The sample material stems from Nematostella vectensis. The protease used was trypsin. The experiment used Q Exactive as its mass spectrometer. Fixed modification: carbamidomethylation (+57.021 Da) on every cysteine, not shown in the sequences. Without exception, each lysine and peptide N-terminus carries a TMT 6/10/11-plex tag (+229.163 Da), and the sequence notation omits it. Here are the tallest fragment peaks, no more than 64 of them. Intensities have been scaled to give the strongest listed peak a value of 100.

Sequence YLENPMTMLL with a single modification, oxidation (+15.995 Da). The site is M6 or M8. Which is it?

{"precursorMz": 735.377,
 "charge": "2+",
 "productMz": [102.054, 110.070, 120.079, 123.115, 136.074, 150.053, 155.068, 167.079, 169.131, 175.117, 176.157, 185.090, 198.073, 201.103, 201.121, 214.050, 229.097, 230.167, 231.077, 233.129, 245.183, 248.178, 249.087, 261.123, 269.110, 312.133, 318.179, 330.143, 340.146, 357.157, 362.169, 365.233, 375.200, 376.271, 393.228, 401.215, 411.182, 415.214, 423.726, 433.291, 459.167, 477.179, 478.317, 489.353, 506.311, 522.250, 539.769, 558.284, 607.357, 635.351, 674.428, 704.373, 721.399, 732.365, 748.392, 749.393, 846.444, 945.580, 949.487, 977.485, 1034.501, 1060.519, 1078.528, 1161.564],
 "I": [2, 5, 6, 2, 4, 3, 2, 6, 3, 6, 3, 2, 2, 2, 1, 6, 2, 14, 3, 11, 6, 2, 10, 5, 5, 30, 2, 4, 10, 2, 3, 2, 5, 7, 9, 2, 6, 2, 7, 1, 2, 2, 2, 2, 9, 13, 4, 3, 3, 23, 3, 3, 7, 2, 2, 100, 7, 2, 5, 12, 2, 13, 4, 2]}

The assignment to M8 agrees with b6 at 977.485 and b7 at 1078.528, while the assignment to M6 does not. The site turns out to be M8: YLENPMTM[+15.9949]LL.

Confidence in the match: 90%
Annotated peaks: 102.054 [imm E], 136.074 [imm Y], 201.103 [int. PM-CO], 229.097 [int. PM], 230.167 [whole tag], 231.077 [int. TM[+15.9949]-H2O], 233.129 [int. M[+15.9949]L-CO], 245.183 [y2], 249.087 [int. TM[+15.9949]], 261.123 [int. M[+15.9949]L], 312.133 [int. PMT-H2O], 330.143 [int. PMT], 362.169 [int. TM[+15.9949]L], 365.233 [a1], 393.228 [b1], 477.179 [int. PMTM[+15.9949]], 478.317 [a2], 506.311 [b2], 607.357 [a3], 635.351 [b3], 721.399 [a4], 732.365 [b4-NH3], 749.393 [b4], 846.444 [b5], 949.487 [a6], 977.485 [b6], 1060.519 [b7-H2O], 1078.528 [b7], 1161.564 [b8-CH4SO]